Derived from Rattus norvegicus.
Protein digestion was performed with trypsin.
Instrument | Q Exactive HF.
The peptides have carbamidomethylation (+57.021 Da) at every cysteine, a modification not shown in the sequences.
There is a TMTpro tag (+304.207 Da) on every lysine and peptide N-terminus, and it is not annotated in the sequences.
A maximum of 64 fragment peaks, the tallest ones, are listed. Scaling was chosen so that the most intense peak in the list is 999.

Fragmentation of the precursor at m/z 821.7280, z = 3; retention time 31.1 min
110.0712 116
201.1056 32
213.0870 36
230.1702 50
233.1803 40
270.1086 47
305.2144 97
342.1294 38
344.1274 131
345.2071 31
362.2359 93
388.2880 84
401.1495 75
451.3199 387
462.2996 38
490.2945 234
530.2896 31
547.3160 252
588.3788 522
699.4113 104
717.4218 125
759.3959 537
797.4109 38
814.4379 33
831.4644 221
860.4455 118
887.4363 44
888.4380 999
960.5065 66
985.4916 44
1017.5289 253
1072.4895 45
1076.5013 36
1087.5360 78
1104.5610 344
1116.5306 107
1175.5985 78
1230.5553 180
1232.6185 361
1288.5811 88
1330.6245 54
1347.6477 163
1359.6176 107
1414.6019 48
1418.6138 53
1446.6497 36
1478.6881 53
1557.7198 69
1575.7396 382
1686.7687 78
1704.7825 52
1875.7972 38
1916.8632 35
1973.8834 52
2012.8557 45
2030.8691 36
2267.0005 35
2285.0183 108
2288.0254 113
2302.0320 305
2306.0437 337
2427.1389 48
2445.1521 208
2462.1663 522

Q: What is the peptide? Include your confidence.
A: GQGPDEPMDGASGENEHK
Match probability: 99%

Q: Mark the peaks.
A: 110.0712: imm(H), 213.0870: internal-PD, 270.1086: internal-GPD, 305.2144: cleaved tag, 342.1294: internal-PDE, 344.1274: internal-PMD, 362.2359: b1+, 401.1495: internal-PMDG, 451.3199: y1+, 462.2996: a2+, 490.2945: b2+, 530.2896: b3-NH3+, 547.3160: b3+, 588.3788: y2+, 699.4113: y3-H2O+, 717.4218: y3+, 759.3959: b5+, 814.4379: y4-NH3+, 831.4644: y4+, 860.4455: a6+, 888.4380: b6+, 960.5065: y5+, 985.4916: b7+, 1017.5289: y6+, 1087.5360: y7-NH3+, 1104.5610: y7+, 1116.5306: b8+, 1175.5985: y8+, 1232.6185: y9+, 1288.5811: b10+, 1330.6245: y10-NH3+, 1347.6477: y10+, 1359.6176: b11+, 1446.6497: b12+, 1478.6881: y11+, 1557.7198: y12-H2O+, 1575.7396: y12+, 1686.7687: y13-H2O+, 1704.7825: y13+, 1875.7972: b16+, 1916.8632: y15+, 1973.8834: y16+, 2012.8557: b17+